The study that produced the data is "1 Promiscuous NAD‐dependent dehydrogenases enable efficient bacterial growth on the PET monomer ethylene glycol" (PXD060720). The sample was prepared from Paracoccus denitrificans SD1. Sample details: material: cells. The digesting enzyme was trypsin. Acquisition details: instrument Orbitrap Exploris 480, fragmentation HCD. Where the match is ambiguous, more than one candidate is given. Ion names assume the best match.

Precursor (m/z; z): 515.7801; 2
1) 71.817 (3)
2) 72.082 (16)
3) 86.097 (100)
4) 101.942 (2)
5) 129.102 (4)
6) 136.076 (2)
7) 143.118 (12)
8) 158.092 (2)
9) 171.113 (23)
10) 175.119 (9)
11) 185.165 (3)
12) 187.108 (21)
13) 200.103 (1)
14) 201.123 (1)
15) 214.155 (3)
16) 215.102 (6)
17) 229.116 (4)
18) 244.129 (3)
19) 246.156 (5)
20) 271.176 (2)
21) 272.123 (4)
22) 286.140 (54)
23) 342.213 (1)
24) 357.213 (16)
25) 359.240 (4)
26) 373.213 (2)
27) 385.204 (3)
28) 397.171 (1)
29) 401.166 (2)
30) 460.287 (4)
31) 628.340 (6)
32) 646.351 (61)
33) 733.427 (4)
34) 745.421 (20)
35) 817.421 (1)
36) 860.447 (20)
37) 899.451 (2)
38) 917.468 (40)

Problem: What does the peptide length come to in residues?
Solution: 10 residues long.

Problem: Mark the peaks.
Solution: y1 = 175.119; y2 = 246.156; y3 = 359.240; y4 = 460.287; y6 = 646.351; y7 = 745.421; y7(2+) = 373.213; y8 = 860.447; y9 = 917.468; b2 = 171.113; b3 = 286.140; b4 = 385.204; y1-17 = 158.092; y3-17 = 342.213; y6-18 = 628.340; y9-18 = 899.451; a2 = 143.118; a4 = 357.213; int(DV-28) = 187.108; int(VE-28) = 201.123; int(DV) = 215.102; int(VE) = 229.116; int(GDV) = 272.123; int(GDVE) = 401.166; immonium V = 72.082; immonium L/I = 86.097

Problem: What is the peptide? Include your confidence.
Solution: {"LGDVEGTLAR": "99%"}

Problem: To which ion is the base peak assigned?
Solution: For m/z 86.097, the assignment is immonium L/I: the immonium ion of leucine or isoleucine.

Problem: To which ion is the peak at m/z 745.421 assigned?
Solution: m/z 745.421, ion y7, the last 7 residues (VEGTLAR), charge 1+.

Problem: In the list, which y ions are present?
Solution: y1, y2, y3, y4, y6, y7, y8 and y9.